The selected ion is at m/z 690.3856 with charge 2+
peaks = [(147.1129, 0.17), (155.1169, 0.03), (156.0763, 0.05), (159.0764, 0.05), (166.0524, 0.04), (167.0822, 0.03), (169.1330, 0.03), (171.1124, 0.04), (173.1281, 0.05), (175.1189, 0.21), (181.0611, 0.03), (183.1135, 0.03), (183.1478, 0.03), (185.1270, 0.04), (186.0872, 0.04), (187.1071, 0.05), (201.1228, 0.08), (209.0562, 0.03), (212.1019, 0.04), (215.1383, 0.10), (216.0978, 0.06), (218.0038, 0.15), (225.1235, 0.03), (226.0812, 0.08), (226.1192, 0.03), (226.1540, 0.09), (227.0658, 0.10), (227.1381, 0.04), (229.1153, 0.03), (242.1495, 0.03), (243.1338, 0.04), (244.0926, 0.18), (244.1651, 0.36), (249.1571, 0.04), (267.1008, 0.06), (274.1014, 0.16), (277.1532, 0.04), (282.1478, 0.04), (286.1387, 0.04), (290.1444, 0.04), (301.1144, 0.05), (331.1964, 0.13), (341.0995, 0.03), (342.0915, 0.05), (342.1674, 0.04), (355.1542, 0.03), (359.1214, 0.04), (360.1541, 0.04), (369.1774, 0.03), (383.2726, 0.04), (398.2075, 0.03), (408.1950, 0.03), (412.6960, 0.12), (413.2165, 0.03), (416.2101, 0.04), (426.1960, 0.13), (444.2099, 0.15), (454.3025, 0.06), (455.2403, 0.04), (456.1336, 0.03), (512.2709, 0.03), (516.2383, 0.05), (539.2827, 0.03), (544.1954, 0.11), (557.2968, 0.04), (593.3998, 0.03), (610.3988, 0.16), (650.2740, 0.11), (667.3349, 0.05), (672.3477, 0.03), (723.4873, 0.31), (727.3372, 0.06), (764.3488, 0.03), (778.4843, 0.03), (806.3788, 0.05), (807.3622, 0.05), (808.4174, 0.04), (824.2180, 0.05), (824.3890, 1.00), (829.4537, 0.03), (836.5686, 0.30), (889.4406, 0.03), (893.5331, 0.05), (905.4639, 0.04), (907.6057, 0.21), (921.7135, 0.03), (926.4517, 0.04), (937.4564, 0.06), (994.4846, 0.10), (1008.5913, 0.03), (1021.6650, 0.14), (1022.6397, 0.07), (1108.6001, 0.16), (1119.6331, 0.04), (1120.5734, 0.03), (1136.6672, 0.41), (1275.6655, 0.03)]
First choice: DQDNAIIRPLPK - 99%
Modifications: none
Formula: C60H102N18O19
Share of listed intensity explained: 38%
Cleavages seen: 10 of 11
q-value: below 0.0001
From protein: DnaJ homolog subfamily C member 13 (DNAJC13, O75165)
Species: Homo sapiens
Precursor neutral mass: 1378.757 Da
Interpreted peaks: y10 1136.6672 | y2 244.1651 | y6 723.4873 | y7 836.5686 | y8 907.6057 | b2 244.0926 | y1 147.1129 | y5 610.3988 | y9 1021.6650 | b5 544.1954 | b2-NH3 227.0658 | y2-H2O 226.1540 | b2-H2O 226.0812 | y4 454.3025 | a2 216.0978 | internal DNA 301.1144 | b3-NH3 342.0915 | y10-NH3 1119.6331 | b3 359.1214 | y2-NH3 227.1381 | b8 926.4517 | b9^2 512.2709 | b4-NH3 456.1336

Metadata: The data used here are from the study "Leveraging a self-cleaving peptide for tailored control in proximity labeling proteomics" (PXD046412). Sample species: Homo sapiens. Peptides were generated by digestion with trypsin. The spectra were recorded on Q Exactive HF. The peak lists were processed by MaxQuant, which moves fragments of known charge to their 1+ m/z.